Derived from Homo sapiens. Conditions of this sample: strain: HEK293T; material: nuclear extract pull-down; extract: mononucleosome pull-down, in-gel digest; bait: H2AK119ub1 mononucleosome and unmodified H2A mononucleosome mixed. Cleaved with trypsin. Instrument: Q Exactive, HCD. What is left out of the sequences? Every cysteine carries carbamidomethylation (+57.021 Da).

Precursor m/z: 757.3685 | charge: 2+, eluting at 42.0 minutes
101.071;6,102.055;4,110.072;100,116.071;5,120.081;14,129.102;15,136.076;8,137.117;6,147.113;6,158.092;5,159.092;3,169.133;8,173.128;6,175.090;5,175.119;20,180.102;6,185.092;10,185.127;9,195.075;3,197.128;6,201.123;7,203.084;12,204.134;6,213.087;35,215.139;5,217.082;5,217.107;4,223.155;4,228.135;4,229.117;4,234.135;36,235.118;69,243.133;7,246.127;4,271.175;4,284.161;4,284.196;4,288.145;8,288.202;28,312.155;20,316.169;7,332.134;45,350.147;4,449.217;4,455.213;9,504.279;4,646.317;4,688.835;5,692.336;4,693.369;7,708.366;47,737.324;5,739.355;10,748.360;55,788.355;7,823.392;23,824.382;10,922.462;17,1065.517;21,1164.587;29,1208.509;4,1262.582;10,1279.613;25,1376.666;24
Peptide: HPDVE[Methyl]VDGFSELR
Confidence: 90%
Modifications: methylation on E5
Molecular formula: C66H100N18O23
Precursor mass error: +1.0 ppm
Backbone bonds with an ion: 10 of 12
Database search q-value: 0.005
Protein match: Poly [ADP-ribose] polymerase 1 (PARP1, P09874)
Protein's organism: Homo sapiens
Residues the ladder does not order: G8-F9, S10-E11
Assigned peaks: 102.055 -> immonium E | 110.072 -> immonium H | 120.081 -> immonium F | 158.092 -> y1-NH3 | 175.119 -> y1 | 185.092 -> internal PD-CO | 213.087 -> internal PD | 215.139 -> internal VE[Methyl]-CO | 217.082 -> internal SE | 217.107 -> b2-H2O | 235.118 -> b2 | 243.133 -> internal VE[Methyl] | 271.175 -> y2-NH3 | 288.202 -> y2 | 312.155 -> internal PDV | 332.134 -> b3-H2O | 350.147 -> b3 | 449.217 -> b4 | 455.213 -> internal PDVE[Methyl] | 504.279 -> y4 | 688.835 -> y12^2 | 708.366 -> y6 | 748.360 -> precursor-H2O^2 | 788.355 -> b7-H2O | 823.392 -> y7 | 922.462 -> y8 | 1065.517 -> y9 | 1164.587 -> y10 | 1208.509 -> b11-H2O | 1262.582 -> y11-NH3 | 1279.613 -> y11 | 1376.666 -> y12